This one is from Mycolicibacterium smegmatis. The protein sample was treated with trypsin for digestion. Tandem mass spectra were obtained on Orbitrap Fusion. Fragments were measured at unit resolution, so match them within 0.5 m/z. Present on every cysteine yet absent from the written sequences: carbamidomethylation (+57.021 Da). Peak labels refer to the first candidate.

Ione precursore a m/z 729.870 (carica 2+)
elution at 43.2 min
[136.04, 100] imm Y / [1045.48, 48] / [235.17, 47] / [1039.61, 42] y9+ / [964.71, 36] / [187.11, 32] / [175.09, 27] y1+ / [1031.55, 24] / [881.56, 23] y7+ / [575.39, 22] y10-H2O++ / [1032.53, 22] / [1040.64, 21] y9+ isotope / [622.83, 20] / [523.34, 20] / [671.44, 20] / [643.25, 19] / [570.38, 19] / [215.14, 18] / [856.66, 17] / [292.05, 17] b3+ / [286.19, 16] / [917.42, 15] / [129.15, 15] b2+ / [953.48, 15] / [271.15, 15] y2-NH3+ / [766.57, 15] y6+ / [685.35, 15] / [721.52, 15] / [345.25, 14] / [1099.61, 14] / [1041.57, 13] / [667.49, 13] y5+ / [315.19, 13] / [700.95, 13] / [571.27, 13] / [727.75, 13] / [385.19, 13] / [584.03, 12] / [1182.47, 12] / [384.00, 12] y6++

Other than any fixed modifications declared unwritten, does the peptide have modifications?
No.

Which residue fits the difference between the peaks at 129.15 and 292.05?
Subtraction gives 162.90, which matches the residue mass of tyrosine (Y) (163.06).

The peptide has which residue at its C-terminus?
R, that is, arginine.

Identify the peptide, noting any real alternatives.
1. GAYQSADVHELLR - almost certain

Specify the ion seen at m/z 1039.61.
That peak, m/z 1039.61, is y9+: the last 9 residues (SADVHELLR), charge 1+.

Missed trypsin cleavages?
Zero.